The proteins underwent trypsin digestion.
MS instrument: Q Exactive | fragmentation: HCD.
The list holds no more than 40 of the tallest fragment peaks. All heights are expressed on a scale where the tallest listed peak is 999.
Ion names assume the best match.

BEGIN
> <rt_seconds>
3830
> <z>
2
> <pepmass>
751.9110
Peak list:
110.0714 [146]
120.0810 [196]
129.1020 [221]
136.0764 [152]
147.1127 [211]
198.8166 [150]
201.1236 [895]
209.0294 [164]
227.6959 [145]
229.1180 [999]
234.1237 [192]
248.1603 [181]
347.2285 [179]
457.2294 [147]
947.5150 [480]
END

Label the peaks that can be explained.
y1-H2O (129.1020); y1 (147.1127); a2 (201.1236); b2 (229.1180); y2 (248.1603); y3 (347.2285); b4 (457.2294); y8 (947.5150)

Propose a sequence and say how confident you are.
VELDVENLMIVTK
Assignment confidence: 0.99